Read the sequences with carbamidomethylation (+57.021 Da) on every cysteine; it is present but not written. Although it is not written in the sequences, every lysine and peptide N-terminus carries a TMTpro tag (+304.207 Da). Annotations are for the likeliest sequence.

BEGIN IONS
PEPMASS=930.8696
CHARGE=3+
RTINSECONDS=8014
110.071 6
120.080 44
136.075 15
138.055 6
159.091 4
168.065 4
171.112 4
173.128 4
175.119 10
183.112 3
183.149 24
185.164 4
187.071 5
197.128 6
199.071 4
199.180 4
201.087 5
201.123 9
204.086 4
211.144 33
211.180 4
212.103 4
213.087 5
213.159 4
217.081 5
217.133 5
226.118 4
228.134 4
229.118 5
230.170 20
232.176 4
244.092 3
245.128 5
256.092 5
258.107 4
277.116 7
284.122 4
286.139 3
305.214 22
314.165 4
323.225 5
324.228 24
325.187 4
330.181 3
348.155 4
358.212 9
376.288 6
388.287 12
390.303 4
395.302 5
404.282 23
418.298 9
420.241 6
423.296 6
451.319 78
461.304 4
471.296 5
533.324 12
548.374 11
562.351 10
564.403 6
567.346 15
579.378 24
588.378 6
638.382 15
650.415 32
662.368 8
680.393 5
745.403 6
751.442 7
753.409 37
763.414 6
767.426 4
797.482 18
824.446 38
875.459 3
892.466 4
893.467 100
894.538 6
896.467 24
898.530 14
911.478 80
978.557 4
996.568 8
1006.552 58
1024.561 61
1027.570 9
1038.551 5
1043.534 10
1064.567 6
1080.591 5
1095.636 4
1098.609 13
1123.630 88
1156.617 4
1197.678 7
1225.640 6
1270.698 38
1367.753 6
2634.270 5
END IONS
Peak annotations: 451.319 y1 +K, 579.378 y2 +Q, 650.415 y3 +A, 797.482 y4 +F, 898.530 y5 +T, 1027.570 y6 +E, 1098.609 y7 +A, 1197.678 y8 +V, 404.282 b1 +V, 567.346 b2 +Y, 638.382 b3 +A, 753.409 b4 +D, 824.446 b5 +A, 911.478 b6 +S, 1024.561 b7 +L, 1123.630 b8 +V, 1270.698 b9 +F, 1367.753 b10 +P, 562.351 y2-NH3, 1080.591 y7-H2O, 893.467 b6-H2O, 1006.552 b7-H2O, 376.288 a1, 996.568 a7, 1095.636 a8, 171.112 internal VA, 173.128 internal SL-CO, 183.112 internal SL-H2O, 183.149 internal PL-CO, 185.164 internal LV-CO, 187.071 internal AD, 201.087 internal AE, 201.123 internal SL, 211.144 internal PL, 213.159 internal LV, 217.133 internal FP-CO, 245.128 internal FP, 258.107 internal ADA, 324.228 internal PLL, 358.212 internal FPL, 423.296 internal PLLV, 471.296 internal FPLL, 120.080 immonium F, 136.075 immonium Y, 305.214 whole tag
Best candidate: VYADASLVFPLLVAETFAQK
Confidence: 0.99
Competing matches: none in contention
Mods: only the fixed ones | Mass error: +0.2 ppm | Explained intensity: 75% | Bond coverage: 18 of 19 | Taxon: Mus musculus | Neutral mass: 2789.587 Da | Order not shown by the fragments: none

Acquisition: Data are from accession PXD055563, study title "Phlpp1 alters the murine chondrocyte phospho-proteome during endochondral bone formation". The sample was sourced from Mus musculus. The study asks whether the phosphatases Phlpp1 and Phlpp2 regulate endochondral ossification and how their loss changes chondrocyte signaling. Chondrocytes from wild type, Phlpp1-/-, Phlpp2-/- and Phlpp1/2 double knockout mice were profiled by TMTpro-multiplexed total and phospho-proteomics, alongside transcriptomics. Recorded for this sample: material: chondrocytes; extract: total protein (unenriched); fraction: 10. Digestion enzyme: trypsin. Mass spectrometer: Orbitrap Fusion Lumos.